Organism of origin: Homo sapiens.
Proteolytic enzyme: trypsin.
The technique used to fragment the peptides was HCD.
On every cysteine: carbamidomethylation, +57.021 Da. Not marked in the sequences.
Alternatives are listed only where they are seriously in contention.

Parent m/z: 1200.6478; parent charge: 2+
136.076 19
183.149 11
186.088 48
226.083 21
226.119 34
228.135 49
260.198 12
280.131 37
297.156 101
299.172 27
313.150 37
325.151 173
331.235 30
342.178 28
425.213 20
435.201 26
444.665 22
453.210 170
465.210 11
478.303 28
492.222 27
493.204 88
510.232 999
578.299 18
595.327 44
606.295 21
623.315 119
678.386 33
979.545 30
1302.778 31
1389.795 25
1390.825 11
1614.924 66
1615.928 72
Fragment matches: 510.232: b5, 325.151: b3, 453.210: b4, 623.315: b6, 297.156: a3, 493.204: b5-NH3, 1615.928: y15 M+1, 1614.924: y15, 228.135: int VQ, 186.088: int QG, 313.150: int PQS, 226.119: int PQ, 678.386: y6, 1302.778: y12, 331.235: y3, 979.545: y9, 478.303: y4, 342.178: int NVQ, 492.222: b5-H2O, 299.172: int QGL, 435.201: b4-H2O, 1389.795: y13, 226.083: b2, 606.295: b6-NH3, 425.213: a4, 136.076: imm. Y, 260.198: y2
Match: (pyro)-QNVQGLYPQSPLLSTIAEFALK (99%)
Chemical formula: C111H174N26O33 | Precursor mass error: +3.1 ppm | Explained intensity: 94% | Measured neutral mass: 2399.281 Da | Residues whose order the peaks leave open: Q1-N2, P8-Q9, P11-L13, S14-I16, A17-E18, L21-K22